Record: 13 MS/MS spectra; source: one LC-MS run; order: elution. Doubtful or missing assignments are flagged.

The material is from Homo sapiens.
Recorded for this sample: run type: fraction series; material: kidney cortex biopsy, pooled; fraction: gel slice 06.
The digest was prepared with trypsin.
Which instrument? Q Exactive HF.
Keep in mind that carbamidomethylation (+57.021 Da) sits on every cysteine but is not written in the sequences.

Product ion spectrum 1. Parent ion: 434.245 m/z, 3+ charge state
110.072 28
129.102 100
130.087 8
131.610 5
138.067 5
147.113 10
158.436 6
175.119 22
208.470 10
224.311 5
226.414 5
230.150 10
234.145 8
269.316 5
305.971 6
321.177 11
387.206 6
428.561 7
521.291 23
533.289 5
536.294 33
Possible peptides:
#1 TKHGEKVSLSSK (prob. 0.90)
PTMs: none
Monoisotopic mass: 1299.7147 Da
Matched intensity: 73%
Organism: Homo sapiens
Measured neutral mass: 1299.713 Da
Order taken from the database: T1-K2, H3-V7, S8-L9
Marked peaks:
- y1-H2O, 129.102
- y10^2, 536.294
- imm(H), 110.072
- y5, 521.291
- y3, 321.177
- y1, 147.113
- b2, 230.150
- y1-NH3, 130.087
- y2, 234.145

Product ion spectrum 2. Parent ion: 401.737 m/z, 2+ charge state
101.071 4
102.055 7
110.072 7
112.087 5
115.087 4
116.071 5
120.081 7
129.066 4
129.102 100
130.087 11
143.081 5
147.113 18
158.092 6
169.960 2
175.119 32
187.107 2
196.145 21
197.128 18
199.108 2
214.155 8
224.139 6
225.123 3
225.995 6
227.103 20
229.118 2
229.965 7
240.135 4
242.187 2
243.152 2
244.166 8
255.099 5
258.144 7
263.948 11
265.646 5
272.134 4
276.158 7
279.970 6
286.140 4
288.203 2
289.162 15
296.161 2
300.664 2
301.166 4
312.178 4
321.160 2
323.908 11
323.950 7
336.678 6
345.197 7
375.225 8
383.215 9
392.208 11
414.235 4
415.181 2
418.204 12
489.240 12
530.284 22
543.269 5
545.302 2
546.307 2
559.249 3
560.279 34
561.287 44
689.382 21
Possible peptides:
#1 IKADVEK (prob. 0.70)
Measured neutral mass: 801.459 Da
Marked peaks:
- y1-H2O, 129.102
- y5, 561.287
- y6, 689.382
- y1, 147.113
- y1-NH3, 130.087
- y3, 375.225
- y2, 276.158
- y2-H2O, 258.144
- y6^2, 345.197
- imm(E), 102.055
- y6-NH3^2, 336.678
- y5-H2O, 543.269
- internal ADV, 286.140
- internal KADV, 414.235
- internal ADVE, 415.181
- b2, 242.187

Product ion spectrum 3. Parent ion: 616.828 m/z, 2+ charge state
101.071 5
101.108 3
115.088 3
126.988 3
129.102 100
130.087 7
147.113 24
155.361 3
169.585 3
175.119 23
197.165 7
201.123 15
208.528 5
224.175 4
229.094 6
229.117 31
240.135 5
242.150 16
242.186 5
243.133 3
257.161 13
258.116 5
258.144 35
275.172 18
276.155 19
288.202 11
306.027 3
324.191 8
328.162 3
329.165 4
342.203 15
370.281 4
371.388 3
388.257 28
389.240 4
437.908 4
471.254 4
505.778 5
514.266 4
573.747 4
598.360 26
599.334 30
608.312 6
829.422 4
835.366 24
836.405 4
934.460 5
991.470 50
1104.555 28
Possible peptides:
#1 KLSTQGQVDEK (prob. 0.80)
Measured neutral mass: 1231.641 Da
Marked peaks:
- y1-H2O, 129.102
- y9, 991.470
- y2-H2O, 258.144
- y10, 1104.555
- y1, 147.113
- y2, 276.155
- y1-NH3, 130.087
- parent-NH3^2, 608.312
- b2, 242.186
- imm(Q), 101.071
- b2-H2O, 224.175
- y6-H2O^2, 329.165
- a1, 101.108

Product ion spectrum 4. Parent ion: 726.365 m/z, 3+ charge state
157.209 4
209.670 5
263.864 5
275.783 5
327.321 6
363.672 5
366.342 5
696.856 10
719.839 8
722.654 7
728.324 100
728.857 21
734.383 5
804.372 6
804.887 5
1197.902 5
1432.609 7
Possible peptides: unassigned
Measured neutral mass: 2176.073 Da

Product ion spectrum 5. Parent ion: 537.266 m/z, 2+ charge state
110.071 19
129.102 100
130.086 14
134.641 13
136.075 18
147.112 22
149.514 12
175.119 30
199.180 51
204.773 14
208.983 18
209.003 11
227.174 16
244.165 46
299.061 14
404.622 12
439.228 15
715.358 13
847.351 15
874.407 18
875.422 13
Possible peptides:
#1 ILSGSCPDPK (prob. 0.80)
Measured neutral mass: 1072.517 Da
Marked peaks:
- y1-H2O, 129.102
- a2, 199.180
- y2, 244.165
- y1, 147.112
- b2, 227.174
- y8, 847.351
- y1-NH3, 130.086

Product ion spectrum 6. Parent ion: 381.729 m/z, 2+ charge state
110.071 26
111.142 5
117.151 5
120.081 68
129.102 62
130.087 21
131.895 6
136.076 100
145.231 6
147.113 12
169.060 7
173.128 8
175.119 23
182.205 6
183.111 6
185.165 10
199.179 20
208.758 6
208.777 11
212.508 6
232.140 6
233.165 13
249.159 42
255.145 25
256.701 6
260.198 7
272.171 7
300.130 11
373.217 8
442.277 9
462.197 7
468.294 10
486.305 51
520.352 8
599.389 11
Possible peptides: unknown
Measured neutral mass: 761.443 Da

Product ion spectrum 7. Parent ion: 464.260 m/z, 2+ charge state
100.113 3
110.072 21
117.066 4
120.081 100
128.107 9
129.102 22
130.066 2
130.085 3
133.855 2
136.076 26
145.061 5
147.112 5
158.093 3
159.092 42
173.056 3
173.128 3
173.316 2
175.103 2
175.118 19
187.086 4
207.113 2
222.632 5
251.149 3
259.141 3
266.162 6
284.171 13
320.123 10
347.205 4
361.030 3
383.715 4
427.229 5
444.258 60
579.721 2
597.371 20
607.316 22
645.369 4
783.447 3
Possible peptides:
#1 SGWSLLHK (prob. 0.65)
Measured neutral mass: 926.505 Da
Marked peaks:
- imm(W), 159.092
- y1-H2O, 129.102
- imm(H), 110.072
- y5, 597.371
- y2, 284.171
- y2-H2O, 266.162
- y1, 147.112
- b2, 145.061
- y6-NH3^2, 383.715
- a2, 117.066
- y1-NH3, 130.085
- y6, 783.447

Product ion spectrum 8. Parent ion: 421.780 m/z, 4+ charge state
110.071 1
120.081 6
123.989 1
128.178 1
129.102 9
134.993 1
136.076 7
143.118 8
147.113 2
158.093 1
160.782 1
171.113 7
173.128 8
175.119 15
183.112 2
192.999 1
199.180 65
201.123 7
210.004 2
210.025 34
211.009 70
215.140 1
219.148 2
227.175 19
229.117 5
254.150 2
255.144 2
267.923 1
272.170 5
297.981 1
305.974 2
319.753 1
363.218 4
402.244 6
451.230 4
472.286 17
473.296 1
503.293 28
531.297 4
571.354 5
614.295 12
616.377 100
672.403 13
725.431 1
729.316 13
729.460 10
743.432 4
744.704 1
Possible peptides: no confident match
Measured neutral mass: 1683.091 Da

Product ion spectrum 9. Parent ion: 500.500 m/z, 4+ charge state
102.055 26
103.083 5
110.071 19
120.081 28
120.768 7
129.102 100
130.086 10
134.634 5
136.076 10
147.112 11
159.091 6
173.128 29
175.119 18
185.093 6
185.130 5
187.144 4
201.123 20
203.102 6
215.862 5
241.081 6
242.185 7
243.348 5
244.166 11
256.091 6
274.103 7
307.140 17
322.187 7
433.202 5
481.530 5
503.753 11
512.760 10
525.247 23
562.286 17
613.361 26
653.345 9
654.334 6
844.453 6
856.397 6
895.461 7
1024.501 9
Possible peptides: no confident match
Measured neutral mass: 1997.971 Da

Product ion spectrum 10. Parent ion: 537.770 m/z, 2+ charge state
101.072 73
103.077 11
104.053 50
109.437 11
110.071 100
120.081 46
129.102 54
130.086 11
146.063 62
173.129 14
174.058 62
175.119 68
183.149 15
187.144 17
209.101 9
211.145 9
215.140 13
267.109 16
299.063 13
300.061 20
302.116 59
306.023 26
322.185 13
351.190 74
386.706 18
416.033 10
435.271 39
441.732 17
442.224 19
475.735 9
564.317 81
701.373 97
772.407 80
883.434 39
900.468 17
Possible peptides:
#1 EHFPEIFR (prob. 0.60)
Measured neutral mass: 1073.525 Da
Marked peaks:
- imm(H), 110.071
- y4, 564.317
- y1, 175.119
- imm(F), 120.081
- y3, 435.271
- b2, 267.109
- y2, 322.185

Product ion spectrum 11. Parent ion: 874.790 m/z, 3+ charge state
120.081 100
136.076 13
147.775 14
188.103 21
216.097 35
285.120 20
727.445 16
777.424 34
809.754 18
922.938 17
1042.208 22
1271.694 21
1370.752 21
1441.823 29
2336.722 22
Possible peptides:
#1 NTSVSMVDFSIAVENQLSGNLLRK (prob. 0.60)
Measured neutral mass: 2621.348 Da
Marked peaks:
- imm(F), 120.081
- b2, 216.097
- y13, 1441.823
- a2, 188.103
- y12, 1370.752
- y11, 1271.694
- b3-H2O, 285.120

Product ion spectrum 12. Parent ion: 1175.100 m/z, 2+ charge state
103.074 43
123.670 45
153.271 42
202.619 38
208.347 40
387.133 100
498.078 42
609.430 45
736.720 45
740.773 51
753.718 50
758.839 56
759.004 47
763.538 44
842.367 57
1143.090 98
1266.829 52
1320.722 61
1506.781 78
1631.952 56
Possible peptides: no confident match
Measured neutral mass: 2348.185 Da

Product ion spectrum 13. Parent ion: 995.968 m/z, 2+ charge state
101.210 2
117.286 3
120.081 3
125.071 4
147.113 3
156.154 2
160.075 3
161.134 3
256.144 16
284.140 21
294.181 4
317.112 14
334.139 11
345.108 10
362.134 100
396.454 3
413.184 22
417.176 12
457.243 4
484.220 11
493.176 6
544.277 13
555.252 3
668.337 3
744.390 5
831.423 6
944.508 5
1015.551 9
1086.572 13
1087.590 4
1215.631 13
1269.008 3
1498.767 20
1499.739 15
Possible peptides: not identified
Measured neutral mass: 1989.921 Da